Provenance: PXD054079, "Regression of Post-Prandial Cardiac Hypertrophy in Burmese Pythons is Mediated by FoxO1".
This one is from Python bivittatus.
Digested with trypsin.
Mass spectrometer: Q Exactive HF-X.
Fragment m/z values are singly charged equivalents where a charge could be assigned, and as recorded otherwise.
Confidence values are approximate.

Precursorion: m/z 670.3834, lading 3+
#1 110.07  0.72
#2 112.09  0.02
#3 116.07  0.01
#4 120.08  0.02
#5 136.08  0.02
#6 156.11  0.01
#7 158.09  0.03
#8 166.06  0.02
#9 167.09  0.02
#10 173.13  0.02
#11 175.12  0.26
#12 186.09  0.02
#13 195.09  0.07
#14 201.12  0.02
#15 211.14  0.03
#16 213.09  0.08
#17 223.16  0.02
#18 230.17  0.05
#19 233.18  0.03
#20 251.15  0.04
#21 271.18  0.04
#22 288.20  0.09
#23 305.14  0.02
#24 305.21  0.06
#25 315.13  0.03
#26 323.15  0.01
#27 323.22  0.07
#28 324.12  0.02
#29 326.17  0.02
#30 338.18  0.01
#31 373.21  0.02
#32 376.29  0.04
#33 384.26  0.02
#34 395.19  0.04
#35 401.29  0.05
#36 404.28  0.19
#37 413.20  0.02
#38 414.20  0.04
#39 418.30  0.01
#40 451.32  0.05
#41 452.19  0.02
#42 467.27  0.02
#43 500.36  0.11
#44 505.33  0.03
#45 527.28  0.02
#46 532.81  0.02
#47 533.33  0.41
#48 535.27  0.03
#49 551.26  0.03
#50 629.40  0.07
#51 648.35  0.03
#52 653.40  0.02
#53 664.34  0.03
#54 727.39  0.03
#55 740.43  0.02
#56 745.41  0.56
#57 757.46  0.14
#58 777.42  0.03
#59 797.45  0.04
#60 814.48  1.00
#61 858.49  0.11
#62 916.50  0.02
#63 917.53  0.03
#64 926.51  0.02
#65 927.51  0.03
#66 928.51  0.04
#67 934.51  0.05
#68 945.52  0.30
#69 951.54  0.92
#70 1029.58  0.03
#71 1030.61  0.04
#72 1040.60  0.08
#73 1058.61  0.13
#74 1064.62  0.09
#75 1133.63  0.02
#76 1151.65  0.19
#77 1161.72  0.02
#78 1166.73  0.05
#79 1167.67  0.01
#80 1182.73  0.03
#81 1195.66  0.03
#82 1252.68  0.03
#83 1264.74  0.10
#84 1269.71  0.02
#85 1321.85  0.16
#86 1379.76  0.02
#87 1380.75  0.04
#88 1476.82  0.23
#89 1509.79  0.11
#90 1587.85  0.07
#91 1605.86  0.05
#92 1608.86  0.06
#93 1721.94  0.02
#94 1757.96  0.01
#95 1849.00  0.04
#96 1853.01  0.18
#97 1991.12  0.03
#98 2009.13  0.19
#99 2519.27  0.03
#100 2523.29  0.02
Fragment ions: y1 175.12; y2 288.20; y3 401.29; y4 500.36; y5 629.40; y6 757.46; y7 814.48; y8 951.54; y9 1064.62; y9++ 532.81; y10 1151.65; y11 1264.74; y12 1379.76; y13 1476.82; y14 1605.86; b1 404.28; b2 533.33; b4 745.41; b5 858.49; b6 945.52; b7 1058.61; b8 1195.66; b9 1252.68; b10 1380.75; b11 1509.79; b12 1608.86; b13 1721.94; y1-NH3 158.09; y2-NH3 271.18; y3-NH3 384.26; y6-NH3 740.43; y7-NH3 797.45; y8-NH3 934.51; y8-H2O++ 467.27; y10-H2O 1133.63; y14-H2O 1587.85; b4-H2O 727.39; b6-H2O 927.51; b7-H2O 1040.60; a1 376.29; a2 505.33; a6 917.53; a7 1030.61; a8 1167.67; p 2009.13; internal-HG-CO 167.09; internal-LS-CO 173.13; internal-GQ 186.09; internal-HG 195.09; internal-LS 201.12; internal-PD 213.09; internal-LH-CO 223.16; internal-LH 251.15; internal-GQE 315.13; internal-HGQ 323.15; internal-PDL 326.17; internal-SLH 338.18; internal-PDLS 413.20; internal-GQEV 414.20; internal-HGQE 452.19; imm H 110.07; imm R-NH3 112.09; tag ion 305.21
Plausible peptides:
* [TMTpro]-VEPDLSLHGQEVIIR	near certain
Calculated monoisotopic mass: 2008.1278 Da
Bonds covered: 14 of 14
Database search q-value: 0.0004
Neutral mass: 2008.128 Da
Order taken from the database: none